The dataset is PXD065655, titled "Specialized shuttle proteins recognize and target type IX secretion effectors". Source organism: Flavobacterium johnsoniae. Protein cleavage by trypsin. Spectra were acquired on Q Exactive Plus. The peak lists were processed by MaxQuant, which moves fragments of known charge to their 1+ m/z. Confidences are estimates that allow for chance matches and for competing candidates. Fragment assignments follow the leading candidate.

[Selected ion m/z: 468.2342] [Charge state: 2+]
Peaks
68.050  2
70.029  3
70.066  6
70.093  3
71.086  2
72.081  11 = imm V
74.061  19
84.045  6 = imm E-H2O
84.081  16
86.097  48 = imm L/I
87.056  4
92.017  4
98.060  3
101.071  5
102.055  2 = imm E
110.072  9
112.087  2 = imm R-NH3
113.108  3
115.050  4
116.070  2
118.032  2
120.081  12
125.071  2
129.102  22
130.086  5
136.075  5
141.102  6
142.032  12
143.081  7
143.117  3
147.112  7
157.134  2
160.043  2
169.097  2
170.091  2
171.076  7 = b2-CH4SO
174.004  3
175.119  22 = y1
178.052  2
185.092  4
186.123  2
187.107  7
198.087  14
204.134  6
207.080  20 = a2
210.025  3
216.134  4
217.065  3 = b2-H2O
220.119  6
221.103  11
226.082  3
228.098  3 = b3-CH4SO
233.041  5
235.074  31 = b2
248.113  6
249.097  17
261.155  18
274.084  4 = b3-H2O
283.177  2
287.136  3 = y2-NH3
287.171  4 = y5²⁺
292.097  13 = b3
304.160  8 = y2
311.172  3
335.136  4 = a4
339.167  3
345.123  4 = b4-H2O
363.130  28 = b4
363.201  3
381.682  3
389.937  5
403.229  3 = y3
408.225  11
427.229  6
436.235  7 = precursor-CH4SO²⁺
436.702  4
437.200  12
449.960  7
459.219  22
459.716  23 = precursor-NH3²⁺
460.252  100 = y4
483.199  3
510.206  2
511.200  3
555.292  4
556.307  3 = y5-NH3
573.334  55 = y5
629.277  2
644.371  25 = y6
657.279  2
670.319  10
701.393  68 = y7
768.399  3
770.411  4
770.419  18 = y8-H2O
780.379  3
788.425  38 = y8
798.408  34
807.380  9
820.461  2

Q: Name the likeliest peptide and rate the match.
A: M(ox)SGAIGVER (99%)

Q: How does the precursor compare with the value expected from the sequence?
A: m/z calculated: 468.2344. Resulting error: -0.4 ppm.

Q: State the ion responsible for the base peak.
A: The signal at m/z 460.252 corresponds to y4, namely the last 4 residues (GVER), charge 1+.